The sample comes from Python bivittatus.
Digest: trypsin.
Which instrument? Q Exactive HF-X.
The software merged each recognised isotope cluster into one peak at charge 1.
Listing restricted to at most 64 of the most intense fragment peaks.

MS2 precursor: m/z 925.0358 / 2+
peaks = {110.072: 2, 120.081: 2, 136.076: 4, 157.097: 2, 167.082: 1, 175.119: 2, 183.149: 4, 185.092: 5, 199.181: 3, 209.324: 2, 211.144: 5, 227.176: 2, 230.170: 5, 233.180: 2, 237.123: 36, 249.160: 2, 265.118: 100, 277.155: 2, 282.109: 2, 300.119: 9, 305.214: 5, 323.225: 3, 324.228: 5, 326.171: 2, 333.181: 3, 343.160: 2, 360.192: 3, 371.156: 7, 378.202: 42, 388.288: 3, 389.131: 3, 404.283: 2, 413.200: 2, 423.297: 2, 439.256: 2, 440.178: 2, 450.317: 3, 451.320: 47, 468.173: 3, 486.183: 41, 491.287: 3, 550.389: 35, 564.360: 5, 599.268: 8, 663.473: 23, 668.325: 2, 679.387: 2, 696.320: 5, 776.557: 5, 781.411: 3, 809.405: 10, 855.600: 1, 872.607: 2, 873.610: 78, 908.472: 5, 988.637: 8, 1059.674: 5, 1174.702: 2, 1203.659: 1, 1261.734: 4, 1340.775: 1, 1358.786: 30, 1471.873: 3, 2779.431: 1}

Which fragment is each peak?
y1+ +K[+304.2071]	451.320
y2+ +V	550.389
y3+ +L	663.473
y4+ +L	776.557
y5+ +P	873.610
y6+ +D	988.637
y7+ +A	1059.674
y8+ +D	1174.702
y9+ +S	1261.734
y10+ +P	1358.786
y11+ +L	1471.873
b2+ +TY	265.118
b3+ +I	378.202
b4+ +L	491.287
y10-H2O+	1340.775
b3-H2O+	360.192
a2+	237.123
internal PS-CO	157.097
internal PS-H2O	167.082
internal LP-CO	183.149
internal PS	185.092
internal IL-CO	199.181
internal LP	211.144
internal IL	227.176
internal YI-CO	249.160
internal YI	277.155
internal PSD-H2O	282.109
internal PSD	300.119
internal ILP	324.228
internal DPL	326.171
internal PSDA	371.156
internal SDAD	389.131
internal LPSD	413.200
internal PLLV	423.297
internal DPLL	439.256
internal PSDAD	486.183
imm(Y)	136.076
tag ion	305.214

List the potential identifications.
TYILPSDADPLLVK[+304.2071]
Confidence: 99%

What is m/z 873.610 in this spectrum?
mz=873.610; ion=y5+; description=the last 5 residues (PLLVK), charge 1+

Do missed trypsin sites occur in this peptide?
No site was missed.